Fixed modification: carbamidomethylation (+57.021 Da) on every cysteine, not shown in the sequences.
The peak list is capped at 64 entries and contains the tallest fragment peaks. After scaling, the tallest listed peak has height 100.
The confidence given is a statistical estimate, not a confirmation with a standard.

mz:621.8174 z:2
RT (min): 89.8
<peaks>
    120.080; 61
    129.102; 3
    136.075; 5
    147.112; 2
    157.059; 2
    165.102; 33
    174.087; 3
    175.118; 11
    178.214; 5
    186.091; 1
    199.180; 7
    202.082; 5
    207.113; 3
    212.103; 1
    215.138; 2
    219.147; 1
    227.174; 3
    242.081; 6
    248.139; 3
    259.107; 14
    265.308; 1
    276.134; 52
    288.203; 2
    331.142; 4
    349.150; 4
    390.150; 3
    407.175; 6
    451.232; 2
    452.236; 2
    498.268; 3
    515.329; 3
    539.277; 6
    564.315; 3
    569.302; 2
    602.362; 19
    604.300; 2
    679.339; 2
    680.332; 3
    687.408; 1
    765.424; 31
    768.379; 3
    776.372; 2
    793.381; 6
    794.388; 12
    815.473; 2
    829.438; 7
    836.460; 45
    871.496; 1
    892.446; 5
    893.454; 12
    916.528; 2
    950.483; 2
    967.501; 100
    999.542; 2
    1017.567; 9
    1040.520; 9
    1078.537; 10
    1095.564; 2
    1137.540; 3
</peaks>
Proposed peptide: FQMAYSNLLR
Match probability: 99%
Elemental formula: C56H87N15O15S | Precursor mass error: -2.0 ppm | Explained intensity: 71% | Protein's organism: Homo sapiens | Precursor neutral mass: 1241.620 Da | Order taken from the database: N7-L8
Interpreted peaks: immonium F (120.080), immonium Y (136.075), internal SN-CO (174.087), y1 (175.118), internal LL-CO (199.180), internal SN (202.082), internal LL (227.174), a2 (248.139), b2-NH3 (259.107), b2 (276.134), y2 (288.203), internal QMA (331.142), b3-NH3 (390.150), b3 (407.175), y4 (515.329), y9-H2O++ (539.277), y5 (602.362), y6 (765.424), y7 (836.460), y8-NH3 (950.483), y8 (967.501), y9-NH3 (1078.537), y9 (1095.564)

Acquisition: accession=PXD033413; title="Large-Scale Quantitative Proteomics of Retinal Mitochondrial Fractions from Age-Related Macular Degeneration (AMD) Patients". The sample was prepared from Homo sapiens. Experimental condition: material: retinal pigment epithelium, organelle-enriched fraction; clinical group: no AMD (Minnesota Grading System stage 1). Protein cleavage by trypsin. The instrument was Orbitrap Fusion Lumos.